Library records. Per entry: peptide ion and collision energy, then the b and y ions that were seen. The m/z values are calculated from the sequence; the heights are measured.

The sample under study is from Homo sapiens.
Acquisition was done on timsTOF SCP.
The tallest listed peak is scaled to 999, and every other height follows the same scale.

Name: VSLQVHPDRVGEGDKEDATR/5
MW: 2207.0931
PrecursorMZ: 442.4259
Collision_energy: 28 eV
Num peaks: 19
347.204 999 y3
360.188 469 y6^2
417.701 473 y7^2
428.250 372 b4
446.212 493 y8^2
462.231 441 y4
539.244 562 y10^2
588.778 591 y11^2
591.273 501 y5
666.829 44 y12^2
719.368 340 y6
724.342 40 y13^2
772.869 676 y14^2
834.395 210 y7
841.398 570 y15^2
890.932 291 y16^2
891.417 97 y8
1077.481 190 y10
1176.549 344 y11

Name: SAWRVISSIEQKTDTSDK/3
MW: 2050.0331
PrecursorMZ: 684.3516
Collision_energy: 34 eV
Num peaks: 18
349.172 406 y3
400.724 999 b7^2
450.219 361 y4
526.249 187 y9^2
565.246 286 y5
626.307 352 y11^2
629.333 290 b11^2
666.294 676 y6
669.823 559 y12^2
713.409 319 b6
743.904 120 b13^2
794.389 452 y7
800.441 195 b7
887.473 303 b8
922.448 315 y8
1000.557 236 b9
1051.490 282 y9
1338.638 315 y12

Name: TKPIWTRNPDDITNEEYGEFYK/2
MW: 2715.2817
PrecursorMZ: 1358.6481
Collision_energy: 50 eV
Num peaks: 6
310.176 837 y2
457.245 700 y3
626.366 999 b5
643.309 331 y5
806.372 435 y6
1178.500 221 y9

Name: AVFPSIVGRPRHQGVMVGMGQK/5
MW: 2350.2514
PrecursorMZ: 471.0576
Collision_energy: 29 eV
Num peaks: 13
275.171 685 y2
318.181 314 b3
332.193 422 y3
463.233 572 y4
520.255 999 y5
619.323 175 y6
723.410 644 b13^2
750.364 232 y7
751.921 453 b14^2
801.455 654 b15^2
866.975 458 b16^2
945.020 520 b18^2
1034.512 577 y10

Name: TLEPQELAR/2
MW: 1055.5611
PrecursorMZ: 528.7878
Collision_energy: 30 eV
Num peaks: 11
215.139 178 b2
246.156 191 y2
344.182 224 b3
359.240 300 y3
488.283 209 y4
569.293 145 b5
616.341 161 y5
713.394 999 y6
811.420 191 b7
842.437 699 y7
955.521 19 y8

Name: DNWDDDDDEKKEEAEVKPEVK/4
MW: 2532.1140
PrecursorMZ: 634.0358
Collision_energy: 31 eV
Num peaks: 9
246.181 68 y2
450.263 999 y8^2
472.277 841 y4
579.306 719 y10^2
600.372 972 y5
699.440 554 y6
828.483 164 y7
899.520 622 y8
1001.976 554 y17^2

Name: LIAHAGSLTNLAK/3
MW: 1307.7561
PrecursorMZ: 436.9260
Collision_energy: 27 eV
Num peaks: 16
218.150 693 y2
331.234 411 y3
435.271 765 b4
445.277 588 y4
506.283 854 y10^2
541.801 999 y11^2
546.314 685 b11^2
546.325 548 y5
563.330 387 b6
598.343 556 y12^2
650.362 749 b7
659.409 354 y6
746.441 89 y7
763.446 435 b8
803.462 532 y8
874.499 491 y9